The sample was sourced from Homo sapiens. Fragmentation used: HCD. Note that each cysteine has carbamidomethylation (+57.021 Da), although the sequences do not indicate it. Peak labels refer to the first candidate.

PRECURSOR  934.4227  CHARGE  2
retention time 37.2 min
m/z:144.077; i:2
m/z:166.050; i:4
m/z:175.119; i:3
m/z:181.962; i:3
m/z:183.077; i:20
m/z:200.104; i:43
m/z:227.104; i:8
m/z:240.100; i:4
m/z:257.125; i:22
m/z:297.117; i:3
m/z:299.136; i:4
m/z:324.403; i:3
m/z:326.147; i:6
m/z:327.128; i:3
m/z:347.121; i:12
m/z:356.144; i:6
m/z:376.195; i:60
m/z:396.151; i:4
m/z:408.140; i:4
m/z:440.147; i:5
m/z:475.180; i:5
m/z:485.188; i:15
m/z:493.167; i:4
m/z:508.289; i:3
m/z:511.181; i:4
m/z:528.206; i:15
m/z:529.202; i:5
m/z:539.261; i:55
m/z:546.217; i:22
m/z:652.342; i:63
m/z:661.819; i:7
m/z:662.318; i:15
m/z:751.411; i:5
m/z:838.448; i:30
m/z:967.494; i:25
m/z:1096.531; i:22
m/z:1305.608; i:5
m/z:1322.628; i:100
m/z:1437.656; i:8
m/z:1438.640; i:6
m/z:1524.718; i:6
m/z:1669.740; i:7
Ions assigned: 175.119 is y1; 183.077 is b2-NH3; 200.104 is b2; 227.104 is int. PE; 240.100 is b3-NH3; 257.125 is b3; 326.147 is b4-H2O; 327.128 is b4-NH3; 347.121 is int. GSSD; 356.144 is int. PEE; 376.195 is y3; 485.188 is int. PEEE; 528.206 is b6-H2O; 539.261 is y4; 546.217 is b6; 652.342 is y5; 661.819 is y11²⁺; 751.411 is y6; 838.448 is y7; 967.494 is y8; 1096.531 is y9; 1305.608 is y11-NH3; 1322.628 is y11; 1437.656 is y12
Putative peptide: AQGSSDPEEESVLYSNR (99%)
Monoisotopic mass: 1866.8232 Da
Error: +4.1 ppm
Share of listed intensity explained: 87%
Bonds covered: 12 of 16
Protein's organism: Homo sapiens